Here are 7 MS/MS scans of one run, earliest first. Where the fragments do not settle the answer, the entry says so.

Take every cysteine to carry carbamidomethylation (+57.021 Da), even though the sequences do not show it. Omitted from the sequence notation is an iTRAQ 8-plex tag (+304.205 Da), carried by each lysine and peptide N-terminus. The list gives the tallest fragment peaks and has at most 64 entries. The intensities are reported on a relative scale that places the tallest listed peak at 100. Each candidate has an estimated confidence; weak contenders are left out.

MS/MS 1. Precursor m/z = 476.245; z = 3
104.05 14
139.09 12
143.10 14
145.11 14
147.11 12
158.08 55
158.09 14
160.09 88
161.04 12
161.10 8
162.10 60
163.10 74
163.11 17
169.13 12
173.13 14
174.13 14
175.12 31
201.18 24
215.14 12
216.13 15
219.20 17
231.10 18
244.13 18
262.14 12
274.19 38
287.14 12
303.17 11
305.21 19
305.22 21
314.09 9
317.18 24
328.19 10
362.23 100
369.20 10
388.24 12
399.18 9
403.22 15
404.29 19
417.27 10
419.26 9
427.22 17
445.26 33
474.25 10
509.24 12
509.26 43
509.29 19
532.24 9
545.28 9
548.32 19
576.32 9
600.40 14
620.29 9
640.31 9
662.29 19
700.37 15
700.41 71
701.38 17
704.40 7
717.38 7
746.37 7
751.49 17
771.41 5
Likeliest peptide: GMM(ox)SPVTEVR
Posterior probability: 0.55
Other candidates: GM(ox)MSPVTEVR 0.35
From protein: Ecm29 proteasome adaptor and scaffold (ECPAS, A0ABI7WG39); Position in protein: 1262-1271; Protein's organism: Felis catus
Assignments for the first candidate: 274.19: y2, 700.41: y6, 362.23: b1, 640.31: b3, 158.09: y1-NH3, 244.13: y4-NH3 2+, 427.22: int. PVTE, 104.05: imm M, 305.21: intact tag

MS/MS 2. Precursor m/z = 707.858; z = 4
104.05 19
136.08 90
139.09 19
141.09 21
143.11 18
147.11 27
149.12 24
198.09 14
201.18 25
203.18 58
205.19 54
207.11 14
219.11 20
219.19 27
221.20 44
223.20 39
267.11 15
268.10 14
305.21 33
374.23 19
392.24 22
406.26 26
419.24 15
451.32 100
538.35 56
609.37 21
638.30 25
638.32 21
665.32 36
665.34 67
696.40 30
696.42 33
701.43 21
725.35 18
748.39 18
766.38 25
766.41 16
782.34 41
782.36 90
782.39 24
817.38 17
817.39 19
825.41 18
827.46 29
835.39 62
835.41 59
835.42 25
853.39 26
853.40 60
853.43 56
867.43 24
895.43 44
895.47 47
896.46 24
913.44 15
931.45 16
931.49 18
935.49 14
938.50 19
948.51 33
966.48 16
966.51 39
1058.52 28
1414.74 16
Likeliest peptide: TSGDTSLQGSFSSQSVQMSASK
Posterior probability: 0.90
Other candidates: none
Elemental formula: C103[13C]14H194N32[15N]2O44S; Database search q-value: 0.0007; From protein: Titin (TTN, A0ABI8A553); Position in protein: 35383-35404; Protein's organism: Felis catus
Assignments: 451.32: y1, 538.35: y2, 696.42: y4, 827.46: y5, 406.26: b1, 665.34: b4, 766.38: b5, 853.43: b6, 835.41: b6-H2O, 104.05: imm M, 305.21: intact tag

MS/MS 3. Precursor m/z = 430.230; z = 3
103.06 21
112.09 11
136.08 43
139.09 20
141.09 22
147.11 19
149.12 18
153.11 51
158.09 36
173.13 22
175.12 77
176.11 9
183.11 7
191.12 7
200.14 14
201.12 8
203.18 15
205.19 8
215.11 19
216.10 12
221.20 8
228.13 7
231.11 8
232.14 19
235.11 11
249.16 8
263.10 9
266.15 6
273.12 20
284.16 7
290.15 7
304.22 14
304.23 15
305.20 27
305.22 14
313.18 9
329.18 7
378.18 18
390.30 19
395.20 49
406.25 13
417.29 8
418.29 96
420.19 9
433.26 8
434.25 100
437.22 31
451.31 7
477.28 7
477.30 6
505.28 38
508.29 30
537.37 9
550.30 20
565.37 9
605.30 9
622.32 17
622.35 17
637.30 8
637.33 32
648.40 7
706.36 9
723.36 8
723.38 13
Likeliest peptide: EAFSLFDR
Posterior probability: 0.99
Other candidates: none
Elemental formula: C52[13C]7H89N14[15N]O17; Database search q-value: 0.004; From protein: EF-hand domain-containing protein (MYL4, A0ABI7XFX2); Position in protein: 89-96; Protein's organism: Felis catus
Assignments: 175.12: y1, 290.15: y2, 437.22: y3, 550.30: y4, 637.33: y5, 434.25: b1, 505.28: b2, 158.09: y1-NH3, 273.12: y2-NH3, 420.19: y3-NH3, 477.30: a2, 112.09: imm R-NH3

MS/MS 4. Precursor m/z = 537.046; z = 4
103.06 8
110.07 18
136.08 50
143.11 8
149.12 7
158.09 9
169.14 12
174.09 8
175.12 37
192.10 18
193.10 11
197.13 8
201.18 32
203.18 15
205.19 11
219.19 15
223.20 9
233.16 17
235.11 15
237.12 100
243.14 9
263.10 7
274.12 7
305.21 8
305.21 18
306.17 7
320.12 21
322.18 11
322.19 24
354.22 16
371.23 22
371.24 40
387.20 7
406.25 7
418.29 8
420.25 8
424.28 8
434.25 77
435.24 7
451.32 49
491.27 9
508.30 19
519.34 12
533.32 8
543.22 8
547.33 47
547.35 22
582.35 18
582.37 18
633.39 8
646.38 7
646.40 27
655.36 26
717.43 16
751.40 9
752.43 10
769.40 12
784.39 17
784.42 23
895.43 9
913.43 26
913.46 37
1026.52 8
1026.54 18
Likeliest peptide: EIVAEDDQVFLMK
Posterior probability: 0.90
Other candidates: none
Elemental formula: C82[13C]14H157N21[15N]2O29S; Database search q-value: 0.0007; From protein: Dynein light intermediate chain (DYNC1LI1, A0ABI7WZB2); Position in protein: 366-378; Protein's organism: Felis catus
Assignments: 451.32: y1, 582.35: y2, 434.25: b1, 547.33: b2, 646.40: b3, 717.43: b4, 406.25: a1, 519.34: a2, 305.21: intact tag

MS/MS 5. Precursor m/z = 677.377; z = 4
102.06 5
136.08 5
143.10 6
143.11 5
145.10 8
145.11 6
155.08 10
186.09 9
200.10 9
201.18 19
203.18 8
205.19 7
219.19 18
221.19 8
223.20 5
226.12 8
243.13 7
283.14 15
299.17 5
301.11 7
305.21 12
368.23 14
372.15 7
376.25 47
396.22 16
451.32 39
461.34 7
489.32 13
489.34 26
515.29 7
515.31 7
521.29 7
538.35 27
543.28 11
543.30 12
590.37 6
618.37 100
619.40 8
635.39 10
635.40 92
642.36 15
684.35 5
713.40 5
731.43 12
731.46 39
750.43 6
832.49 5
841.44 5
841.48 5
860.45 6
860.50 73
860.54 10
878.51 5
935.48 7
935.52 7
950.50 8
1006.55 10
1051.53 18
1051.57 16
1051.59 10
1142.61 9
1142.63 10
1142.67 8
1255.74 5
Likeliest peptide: ALELEPGAGLFVAQAGGADPSK
Posterior probability: 0.99
Other candidates: none
Elemental formula: C107[13C]14H196N30[15N]2O37; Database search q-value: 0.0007; From protein: Thrombospondin-like N-terminal domain-containing protein (COL18A1, A0ABI7ZPG2); Position in protein: 380-401; Protein's organism: Felis catus
Assignments: 451.32: y1, 538.35: y2, 635.40: y3, 750.43: y4, 935.52: y7, 1006.55: y8, 376.25: b1, 489.34: b2, 618.37: b3, 731.46: b4, 860.50: b5, 1142.63: b9, 1255.74: b10, 461.34: a2, 590.37: a3, 155.08: int. PG, 186.09: int. GAG, 200.10: int. AQ, 226.12: int. PGA, 243.13: int. LE, 283.14: int. PGAG, 299.17: int. VAQ, 301.11: int. GGAD, 396.22: int. PGAGL, 102.06: imm E, 305.21: intact tag

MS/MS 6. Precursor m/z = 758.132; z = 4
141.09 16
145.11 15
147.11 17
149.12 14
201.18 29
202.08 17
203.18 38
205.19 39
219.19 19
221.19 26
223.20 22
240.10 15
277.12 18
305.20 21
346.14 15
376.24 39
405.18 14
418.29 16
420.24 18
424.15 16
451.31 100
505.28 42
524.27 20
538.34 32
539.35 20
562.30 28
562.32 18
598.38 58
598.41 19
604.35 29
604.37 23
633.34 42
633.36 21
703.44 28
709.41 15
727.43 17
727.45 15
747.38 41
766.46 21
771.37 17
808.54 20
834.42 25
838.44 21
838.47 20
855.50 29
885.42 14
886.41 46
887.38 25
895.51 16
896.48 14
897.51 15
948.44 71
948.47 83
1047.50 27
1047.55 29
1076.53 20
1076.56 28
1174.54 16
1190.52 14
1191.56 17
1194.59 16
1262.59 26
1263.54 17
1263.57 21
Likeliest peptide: AEGANSNVFSM(ox)FEQTQIQEFK
Posterior probability: 0.99
Other candidates: none
Elemental formula: C119[13C]14H205N33[15N]2O43S; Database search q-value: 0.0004
Assignments: 451.31: y1, 598.38: y2, 727.43: y3, 855.50: y4, 376.24: b1, 505.28: b2, 562.32: b3, 633.34: b4, 747.38: b5, 834.42: b6, 948.47: b7, 1047.55: b8, 1194.59: b9, 709.41: y3-H2O, 838.47: y4-NH3

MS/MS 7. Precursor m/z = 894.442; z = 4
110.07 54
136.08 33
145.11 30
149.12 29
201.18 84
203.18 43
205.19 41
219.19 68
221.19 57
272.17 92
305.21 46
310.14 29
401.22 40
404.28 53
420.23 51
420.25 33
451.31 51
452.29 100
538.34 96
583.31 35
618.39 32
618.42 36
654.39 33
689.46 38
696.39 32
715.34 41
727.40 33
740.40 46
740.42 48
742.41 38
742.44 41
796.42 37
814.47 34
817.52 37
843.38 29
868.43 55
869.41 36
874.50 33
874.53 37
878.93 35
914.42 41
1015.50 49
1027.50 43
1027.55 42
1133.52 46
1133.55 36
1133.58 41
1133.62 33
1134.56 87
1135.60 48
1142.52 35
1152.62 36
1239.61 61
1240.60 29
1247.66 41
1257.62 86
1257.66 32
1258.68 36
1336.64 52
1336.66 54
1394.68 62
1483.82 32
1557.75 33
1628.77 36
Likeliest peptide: DYLGDFIEHYAQLGPSQPPDLAQAQDEPR
Posterior probability: 0.99
Other candidates: none
Elemental formula: C152[13C]7H236N41[15N]O52; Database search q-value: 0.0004; From protein: Purine rich element binding protein A (PURA, A0ABI7ZWW8); Position in protein: 112-140; Protein's organism: Felis catus
Assignments: 272.17: y2, 401.22: y3, 715.34: y6, 843.38: y7, 914.42: y8, 1027.50: y9, 1142.52: y10, 1239.61: y11, 1336.66: y12, 420.23: b1, 583.31: b2, 696.39: b3, 868.43: b5, 1015.50: b6, 1257.62: b8, 1394.68: b9, 1557.75: b10, 1628.77: b11, 878.93: b12 2+, 310.14: int. PPD, 110.07: imm H, 136.08: imm Y

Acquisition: Organism of origin: Felis catus. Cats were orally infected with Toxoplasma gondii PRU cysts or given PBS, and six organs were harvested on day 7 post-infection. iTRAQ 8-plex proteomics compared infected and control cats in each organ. Sample details: time: 7 days post-infection. Cleavage enzyme: trypsin. MS/MS acquired on TripleTOF 5600.